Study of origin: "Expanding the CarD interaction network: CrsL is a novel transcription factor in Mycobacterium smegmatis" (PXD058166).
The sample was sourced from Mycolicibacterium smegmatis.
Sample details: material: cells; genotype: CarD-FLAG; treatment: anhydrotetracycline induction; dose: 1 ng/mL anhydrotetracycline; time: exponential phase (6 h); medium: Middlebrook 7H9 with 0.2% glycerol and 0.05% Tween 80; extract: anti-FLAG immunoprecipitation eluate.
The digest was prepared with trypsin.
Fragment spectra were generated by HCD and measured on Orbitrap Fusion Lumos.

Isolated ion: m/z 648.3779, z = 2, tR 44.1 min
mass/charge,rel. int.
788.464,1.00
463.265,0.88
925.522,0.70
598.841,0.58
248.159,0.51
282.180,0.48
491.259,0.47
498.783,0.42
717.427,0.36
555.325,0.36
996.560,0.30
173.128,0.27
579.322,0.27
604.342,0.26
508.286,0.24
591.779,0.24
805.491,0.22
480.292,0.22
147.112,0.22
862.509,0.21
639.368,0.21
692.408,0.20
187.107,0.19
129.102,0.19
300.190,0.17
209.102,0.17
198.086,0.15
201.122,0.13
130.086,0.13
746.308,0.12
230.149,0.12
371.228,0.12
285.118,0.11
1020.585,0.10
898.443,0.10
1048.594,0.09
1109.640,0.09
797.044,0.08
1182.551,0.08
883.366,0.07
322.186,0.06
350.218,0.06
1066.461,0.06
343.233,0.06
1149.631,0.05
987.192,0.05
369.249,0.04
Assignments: 129.102 y1-H2O; 130.086 y1-NH3; 147.112 y1; 173.128 internal SL-CO; 187.107 b2; 201.122 internal SL; 209.102 internal AH; 230.149 y2-H2O; 248.159 y2; 282.180 b3-H2O; 300.190 b3; 322.186 internal LAH; 343.233 a4; 371.228 b4; 463.265 y8++; 480.292 a5; 491.259 y4; 498.783 y9++; 508.286 b5; 555.325 y10++; 579.322 b6; 598.841 y11++; 604.342 y5; 639.368 precursor-H2O++; 692.408 b7; 717.427 y6; 788.464 y7; 805.491 b8; 862.509 b9; 925.522 y8; 996.560 y9; 1048.594 b10; 1109.640 y10; 1149.631 b11
Rank 1: VSLAHALIGWTK [99%]
Mods: none
Precursor mass error: +1.1 ppm
Explained intensity: 89%
Protein's organism: Mycolicibacterium smegmatis
Residues whose order the peaks leave open: none